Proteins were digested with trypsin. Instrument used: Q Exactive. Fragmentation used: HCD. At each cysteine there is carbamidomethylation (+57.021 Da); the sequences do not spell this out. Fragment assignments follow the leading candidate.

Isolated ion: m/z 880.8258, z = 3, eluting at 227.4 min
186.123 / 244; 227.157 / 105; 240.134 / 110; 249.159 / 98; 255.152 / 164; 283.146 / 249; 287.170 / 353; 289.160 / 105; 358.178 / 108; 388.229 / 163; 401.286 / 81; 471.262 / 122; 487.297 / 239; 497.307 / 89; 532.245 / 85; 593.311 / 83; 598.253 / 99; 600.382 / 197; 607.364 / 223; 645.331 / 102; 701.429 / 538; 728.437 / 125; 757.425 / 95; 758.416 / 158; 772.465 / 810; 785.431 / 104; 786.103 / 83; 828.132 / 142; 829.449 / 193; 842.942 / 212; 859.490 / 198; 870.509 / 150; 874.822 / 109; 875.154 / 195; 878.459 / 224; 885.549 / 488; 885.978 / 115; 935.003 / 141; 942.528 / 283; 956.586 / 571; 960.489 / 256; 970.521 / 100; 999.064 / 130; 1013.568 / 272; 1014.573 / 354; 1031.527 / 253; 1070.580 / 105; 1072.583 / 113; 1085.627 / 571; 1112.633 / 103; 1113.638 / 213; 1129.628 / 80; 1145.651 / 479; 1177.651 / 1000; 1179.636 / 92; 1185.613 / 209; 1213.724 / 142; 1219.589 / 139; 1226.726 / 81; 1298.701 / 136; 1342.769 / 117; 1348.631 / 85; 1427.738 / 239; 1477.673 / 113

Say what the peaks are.
y2 = 289.160, y3 = 388.229, y4 = 487.297, y5 = 600.382, y6 = 701.429, y7 = 772.465, y8 = 885.549, y9 = 956.586, y10 = 1085.627, y11 = 1213.724, y11 2+ = 607.364, y12 = 1342.769, y16 2+ = 885.978, y17 2+ = 942.528, y18 2+ = 999.064, y19 2+ = 1072.583, y21 2+ = 1177.651, y21 3+ = 785.431, y22 3+ = 828.132, b3 = 287.170, b5 = 497.307, b5 2+ = 249.159, b7 = 757.425, b8 = 870.509, b10 = 1070.580, b11 = 1185.613, b11 2+ = 593.311, b12 = 1298.701, b13 = 1427.738, b15 2+ = 842.942, b16 2+ = 878.459, b17 2+ = 935.003, b18 2+ = 970.521, y21-CH4SO 2+ = 1145.651, precursor-CH4SO 3+ = 859.490, precursor-H2O 3+ = 874.822, precursor-NH3 3+ = 875.154, int. GK = 186.123, int. PLM(ox) = 358.178, int. PLM(ox)I = 471.262

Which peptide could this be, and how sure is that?
TGKPLM(ox)IIAEDIEKEALATLVVNR - 0.99
Probably co-isolated: ADSPYLVALALIDQGGR/2 at m/z 879.97, with y5 = 532.245, y6 = 645.331, y7 = 758.416, y8 = 829.449, y10 = 1013.568, y11 = 1112.633